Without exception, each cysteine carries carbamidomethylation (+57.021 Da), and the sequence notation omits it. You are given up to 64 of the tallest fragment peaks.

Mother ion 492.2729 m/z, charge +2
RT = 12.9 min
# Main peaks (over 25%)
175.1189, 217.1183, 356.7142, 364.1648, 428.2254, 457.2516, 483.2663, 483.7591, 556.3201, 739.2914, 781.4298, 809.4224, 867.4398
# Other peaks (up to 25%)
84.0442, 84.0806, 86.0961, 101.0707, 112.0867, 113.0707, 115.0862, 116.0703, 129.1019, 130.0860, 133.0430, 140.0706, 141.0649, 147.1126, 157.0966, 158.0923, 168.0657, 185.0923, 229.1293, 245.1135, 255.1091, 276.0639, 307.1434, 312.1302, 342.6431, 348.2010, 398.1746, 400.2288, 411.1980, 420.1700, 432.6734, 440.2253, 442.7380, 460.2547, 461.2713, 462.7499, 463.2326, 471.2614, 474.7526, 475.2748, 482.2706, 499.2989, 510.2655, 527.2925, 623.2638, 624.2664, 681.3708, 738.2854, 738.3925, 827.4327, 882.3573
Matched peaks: y1 +R = 175.1189; y5 = 457.2516; y5++ = 229.1293; y6 +V = 556.3201; y7++ +R = 356.7142; y9++ +GD = 442.7380; b2 +VG = 157.0966; b4 +DR = 428.2254; b5 +V = 527.2925; b7 +PG = 681.3708; b8 +G = 738.3925; b9 +A = 809.4224; y1-NH3 = 158.0923; y5-NH3 = 440.2253; y7-NH3++ = 348.2010; y9-NH3 = 867.4398; b4-NH3 = 411.1980; b5-NH3 = 510.2655; a2 = 129.1019; a4 = 400.2288; a5 = 499.2989; a9 = 781.4298; parent-H2O++ = 483.2663; parent-NH3++ = 483.7591; R-NH3 immonium = 112.0867
First choice: VGDRVPGGAR
ID confidence: 99%
Monoisotopic mass: 982.5308 Da; Mass error: +0.4 ppm; Matched intensity: 57%; Organism: Pisum sativum; Neutral mass: 982.531 Da; Order taken from the database: P6-G7

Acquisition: The biological material was derived from Lathyrus oleraceus. Peptides were produced with trypsin as the protease. Which instrument? Orbitrap Eclipse.